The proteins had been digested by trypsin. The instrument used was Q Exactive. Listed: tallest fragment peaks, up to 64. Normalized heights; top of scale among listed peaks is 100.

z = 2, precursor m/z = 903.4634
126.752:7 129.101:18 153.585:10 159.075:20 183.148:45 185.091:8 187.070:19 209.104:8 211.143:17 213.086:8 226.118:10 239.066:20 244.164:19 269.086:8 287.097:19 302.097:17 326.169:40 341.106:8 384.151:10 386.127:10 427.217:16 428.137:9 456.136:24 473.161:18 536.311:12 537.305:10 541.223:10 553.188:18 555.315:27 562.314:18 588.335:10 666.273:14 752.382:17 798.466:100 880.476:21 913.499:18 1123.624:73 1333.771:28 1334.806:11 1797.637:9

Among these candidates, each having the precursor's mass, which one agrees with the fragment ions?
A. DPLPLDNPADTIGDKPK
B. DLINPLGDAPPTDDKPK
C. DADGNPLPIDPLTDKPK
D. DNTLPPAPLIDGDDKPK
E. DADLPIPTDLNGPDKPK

C (DADGNPLPIDPLTDKPK). Compare the matched b and y ions: 4 for A, 1 for B, 10 for C, 1 for D and 3 for E.

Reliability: 99%
Ion assignments: y2 = 244.164; y5 = 588.335; y7 = 798.466; y8 = 913.499; y10 = 1123.624; y10^2 = 562.314; y12 = 1333.771; b2 = 187.070; b3 = 302.097; b5 = 473.161; y1-H2O = 129.101; b4-H2O = 341.106; b5-NH3 = 456.136; b6-NH3 = 553.188; b7-NH3 = 666.273; a2 = 159.075; internal PL-CO = 183.148; internal DP-CO = 185.091; internal PL = 211.143; internal DP = 213.086; internal DGN = 287.097; internal PID = 326.169; internal DGNP = 384.151; internal DPLT = 427.217; internal PLTDK = 555.315